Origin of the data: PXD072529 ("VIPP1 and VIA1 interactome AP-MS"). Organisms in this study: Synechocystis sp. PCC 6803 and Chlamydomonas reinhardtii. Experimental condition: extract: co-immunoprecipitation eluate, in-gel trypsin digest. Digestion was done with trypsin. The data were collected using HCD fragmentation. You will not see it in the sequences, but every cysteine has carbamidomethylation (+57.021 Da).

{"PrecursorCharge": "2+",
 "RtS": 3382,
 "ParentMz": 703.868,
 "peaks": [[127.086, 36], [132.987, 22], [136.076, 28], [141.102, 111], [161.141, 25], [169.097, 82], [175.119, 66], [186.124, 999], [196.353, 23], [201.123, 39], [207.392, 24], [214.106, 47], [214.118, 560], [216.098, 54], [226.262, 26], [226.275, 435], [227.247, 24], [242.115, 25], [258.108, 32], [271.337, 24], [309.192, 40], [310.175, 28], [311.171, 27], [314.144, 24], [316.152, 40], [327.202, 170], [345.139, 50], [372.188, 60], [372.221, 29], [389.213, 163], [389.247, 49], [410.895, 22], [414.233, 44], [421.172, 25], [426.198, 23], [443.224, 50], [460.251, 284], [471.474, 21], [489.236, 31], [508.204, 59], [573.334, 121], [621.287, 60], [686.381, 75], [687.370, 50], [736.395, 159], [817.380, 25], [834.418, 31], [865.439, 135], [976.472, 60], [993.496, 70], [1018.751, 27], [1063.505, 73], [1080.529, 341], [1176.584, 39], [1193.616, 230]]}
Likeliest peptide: NVLSQEYIANQK (99%)
Modifications: none | Theoretical neutral mass: 1405.7201 Da | From protein: Uncharacterized protein (CHLRE_01g011000v5, A8HP90) | Organism: Chlamydomonas reinhardtii | Precursor neutral mass: 1405.721 Da | Order not shown by the fragments: N1-V2, N10-K12
Interpreted peaks:
  389.213 y3
  460.251 y4
  573.334 y5
  736.395 y6
  865.439 y7
  993.496 y8
  1080.529 y9
  1193.616 y10
  214.118 b2
  327.202 b3
  414.233 b4
  372.188 y3-NH3
  443.224 y4-NH3
  976.472 y8-NH3
  1063.505 y9-NH3
  1176.584 y10-NH3
  309.192 b3-H2O
  310.175 b3-NH3
  186.124 a2
  201.123 internal LS
  216.098 internal SQ
  258.108 internal QE
  314.144 internal ANQ
  345.139 internal SQE
  421.172 internal QEY
  508.204 internal SQEY
  136.076 imm(Y)